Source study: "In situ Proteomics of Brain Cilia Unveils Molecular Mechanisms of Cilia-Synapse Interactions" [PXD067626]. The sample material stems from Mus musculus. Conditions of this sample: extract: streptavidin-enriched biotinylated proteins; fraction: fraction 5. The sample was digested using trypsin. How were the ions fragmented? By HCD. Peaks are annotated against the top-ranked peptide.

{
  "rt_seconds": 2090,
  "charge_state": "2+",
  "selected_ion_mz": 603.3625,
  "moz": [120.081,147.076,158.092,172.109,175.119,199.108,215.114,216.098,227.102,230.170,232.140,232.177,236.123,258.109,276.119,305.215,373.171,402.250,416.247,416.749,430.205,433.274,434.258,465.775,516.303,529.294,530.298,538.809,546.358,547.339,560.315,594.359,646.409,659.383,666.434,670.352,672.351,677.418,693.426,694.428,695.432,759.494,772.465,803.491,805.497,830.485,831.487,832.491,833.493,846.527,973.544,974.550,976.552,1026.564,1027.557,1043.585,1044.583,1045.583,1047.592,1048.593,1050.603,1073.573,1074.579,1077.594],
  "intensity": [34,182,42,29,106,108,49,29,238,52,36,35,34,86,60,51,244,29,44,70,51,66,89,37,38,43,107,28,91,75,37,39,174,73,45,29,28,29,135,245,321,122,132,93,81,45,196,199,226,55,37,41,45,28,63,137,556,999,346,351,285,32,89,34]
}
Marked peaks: {"175.119": "y1 +R", "232.140": "y2 +G", "560.315": "y5 +LSQ", "659.383": "y6 +V", "772.465": "y7 +L", "434.258": "b1 +[+304.2071]-E", "547.339": "b2 +L", "646.409": "b3 +V", "759.494": "b4 +L", "846.527": "b5 +S", "158.092": "y1-NH3", "215.114": "y2-NH3", "430.205": "y4-NH3", "594.359": "p-H2O^2", "305.215": "tag ion"}
First choice: [+304.2071]-ELVLSQGR 90%
Formula: C46[13C]7H93N13[15N]2O16
Precursor mass error: +0.3 ppm
Explained intensity: 15%
Cleavages seen: 7 of 7
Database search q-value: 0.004
From protein: Guanine nucleotide-binding protein-like 1 (Gnl1, P36916)
Species: Mus musculus
Neutral mass: 1204.710 Da
Specificity: one end was not made by the enzyme
Order not shown by the fragments: none